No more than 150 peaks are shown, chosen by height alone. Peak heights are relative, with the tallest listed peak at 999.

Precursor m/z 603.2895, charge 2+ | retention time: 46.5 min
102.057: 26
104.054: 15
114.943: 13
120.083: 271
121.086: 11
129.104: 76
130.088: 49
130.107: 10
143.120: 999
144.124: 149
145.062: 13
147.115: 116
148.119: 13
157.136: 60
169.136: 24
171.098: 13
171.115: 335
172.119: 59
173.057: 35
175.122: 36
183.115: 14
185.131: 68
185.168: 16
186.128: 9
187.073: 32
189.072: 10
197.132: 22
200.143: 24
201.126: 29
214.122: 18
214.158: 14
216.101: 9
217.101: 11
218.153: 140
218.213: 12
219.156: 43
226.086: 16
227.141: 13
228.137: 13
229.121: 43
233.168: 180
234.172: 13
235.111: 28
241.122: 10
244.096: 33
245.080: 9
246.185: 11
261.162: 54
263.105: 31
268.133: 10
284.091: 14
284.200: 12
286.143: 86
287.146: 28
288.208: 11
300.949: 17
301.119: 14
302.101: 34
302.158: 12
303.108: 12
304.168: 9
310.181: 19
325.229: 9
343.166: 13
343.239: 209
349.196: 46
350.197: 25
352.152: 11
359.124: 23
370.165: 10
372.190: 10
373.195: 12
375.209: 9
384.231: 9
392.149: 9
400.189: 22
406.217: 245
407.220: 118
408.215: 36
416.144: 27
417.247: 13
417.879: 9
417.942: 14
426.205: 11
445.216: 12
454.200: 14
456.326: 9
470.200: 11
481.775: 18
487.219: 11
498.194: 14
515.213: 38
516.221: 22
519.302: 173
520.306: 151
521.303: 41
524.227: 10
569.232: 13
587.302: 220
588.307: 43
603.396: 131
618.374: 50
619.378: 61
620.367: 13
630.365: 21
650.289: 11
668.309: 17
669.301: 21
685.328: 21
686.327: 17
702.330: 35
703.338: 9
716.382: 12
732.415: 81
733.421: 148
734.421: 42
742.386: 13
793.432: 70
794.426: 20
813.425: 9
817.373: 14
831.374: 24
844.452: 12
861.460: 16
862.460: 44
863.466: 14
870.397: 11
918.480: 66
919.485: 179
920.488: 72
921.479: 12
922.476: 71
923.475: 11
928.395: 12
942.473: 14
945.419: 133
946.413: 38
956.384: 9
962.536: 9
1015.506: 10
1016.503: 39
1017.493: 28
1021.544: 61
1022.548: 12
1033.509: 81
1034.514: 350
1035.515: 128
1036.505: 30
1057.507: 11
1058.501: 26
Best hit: FLNEDPWER (confidence 0.99)
Chemical formula: C55H76N14O17
Precursor error: +10.9 ppm
Bond coverage: 7 of 8
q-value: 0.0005
Source protein: Pyruvate carboxylase (RAK27_16805, A0AAW9K6R5)
Residues: 584-592
Order not fixed by the main ion series: P6-W7
Peak assignments: {"175.122": "y1", "304.168": "y2", "587.302": "y4", "702.330": "y5", "831.374": "y6", "945.419": "y7", "1058.501": "y8", "261.162": "b2", "375.209": "b3", "928.395": "y7-NH3", "233.168": "a2", "102.057": "immonium E", "120.083": "immonium F", "121.086": "immonium F iso1", "234.172": "a2 iso1", "588.307": "y4 iso1", "703.338": "y5 iso1"}
Looks chimeric with: GLDGENVLGMAK, charge 2, m/z 602.32; its peaks: y1 147.115, b2 171.115, y2 218.153, b3 286.143, b4 343.166, y3 349.196, y4 406.217, y5 519.302, y6 618.374, b7 685.328, y7 732.415, y8 861.460, y9 918.480, y10 1033.509, b11 1057.507

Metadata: Sample details: material: bacterial cells; medium: meat simulation medium; time: exponential growth phase. Proteolysis was carried out with trypsin. Acquisition: HCD on Q Exactive HF-X.